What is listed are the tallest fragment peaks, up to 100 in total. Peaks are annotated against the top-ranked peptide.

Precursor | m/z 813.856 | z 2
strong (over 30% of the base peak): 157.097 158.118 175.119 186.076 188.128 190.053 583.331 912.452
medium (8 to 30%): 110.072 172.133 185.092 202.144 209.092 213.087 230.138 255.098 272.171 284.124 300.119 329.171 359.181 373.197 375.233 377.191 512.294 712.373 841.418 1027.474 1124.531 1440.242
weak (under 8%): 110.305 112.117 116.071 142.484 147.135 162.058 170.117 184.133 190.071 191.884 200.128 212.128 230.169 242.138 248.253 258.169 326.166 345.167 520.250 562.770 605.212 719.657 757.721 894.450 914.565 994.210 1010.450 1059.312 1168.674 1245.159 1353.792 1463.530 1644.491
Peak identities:
175.12 y1
375.23 y3
512.29 y4
583.33 y5
712.37 y6
841.42 y7
912.45 y8
1027.47 y9
1124.53 y10
562.77 y10^2
190.05 b1
894.45 y8-H2O
1010.45 y9-NH3
255.10 b2-CH4SO
162.06 a1
284.12 internal PDA
300.12 internal SPD
110.07 imm(H)
Candidate sequences:
1. (ac)-M(ox)EPSPDAEEAHTVR - very high
PTMs: acetylation on the N-terminus and oxidation on M1
Elemental formula: C66H103N19O27S
Bonds covered: 10 of 13
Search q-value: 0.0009
Protein match: Smoothelin-like protein 2 (Smtnl2, Q8CI12)
Residues: 1-14
Stretches of unproven order: E2-S4, T12-V13

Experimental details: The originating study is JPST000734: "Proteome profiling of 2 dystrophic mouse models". Sample species: Mus musculus. Sample details: strain: C57BL/6 background; material: tibialis anterior muscle; health: mixed: healthy and Duchenne muscular dystrophy models; multiplexed genotypes: wild type, mdx, mdx52 (3 mice each); fraction: IEF fraction 08. Enzyme: trypsin. Data were collected with HCD fragmentation on Q Exactive.